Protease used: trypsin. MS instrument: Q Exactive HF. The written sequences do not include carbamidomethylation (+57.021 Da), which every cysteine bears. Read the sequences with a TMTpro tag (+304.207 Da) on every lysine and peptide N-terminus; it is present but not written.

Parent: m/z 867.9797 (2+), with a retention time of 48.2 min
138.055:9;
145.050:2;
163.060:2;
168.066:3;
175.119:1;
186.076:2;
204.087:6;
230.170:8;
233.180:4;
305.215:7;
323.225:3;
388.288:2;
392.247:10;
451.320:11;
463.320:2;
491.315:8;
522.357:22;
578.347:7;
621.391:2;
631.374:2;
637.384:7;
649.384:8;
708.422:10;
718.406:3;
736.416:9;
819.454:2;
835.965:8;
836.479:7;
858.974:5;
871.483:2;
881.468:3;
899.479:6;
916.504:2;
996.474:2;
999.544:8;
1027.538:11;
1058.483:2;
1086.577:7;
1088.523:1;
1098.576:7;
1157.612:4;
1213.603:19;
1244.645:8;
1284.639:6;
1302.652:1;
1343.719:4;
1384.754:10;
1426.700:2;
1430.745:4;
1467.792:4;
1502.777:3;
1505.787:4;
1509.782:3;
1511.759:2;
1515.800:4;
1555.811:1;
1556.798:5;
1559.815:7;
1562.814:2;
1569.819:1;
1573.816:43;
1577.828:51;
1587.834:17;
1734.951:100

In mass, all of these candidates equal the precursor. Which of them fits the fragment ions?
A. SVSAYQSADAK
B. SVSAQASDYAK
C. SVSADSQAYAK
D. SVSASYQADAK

Option D. Matches among the b and y ions: 16 for A, 12 for B, 12 for C and 20 for D.

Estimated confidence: near certain
Fragment annotation: 451.320: y1; 522.357: y2; 637.384: y3; 708.422: y4; 836.479: y5; 999.544: y6; 1086.577: y7; 1157.612: y8; 1244.645: y9; 1343.719: y10; 392.247: b1; 491.315: b2; 578.347: b3; 649.384: b4; 736.416: b5; 899.479: b6; 1027.538: b7; 1098.576: b8; 1213.603: b9; 1284.639: b10; 819.454: y5-NH3; 631.374: b4-H2O; 718.406: b5-H2O; 881.468: b6-H2O; 463.320: a2; 621.391: a4; 871.483: a6; 858.974: prec-H2O++; 1734.951: prec; 305.215: cleaved tag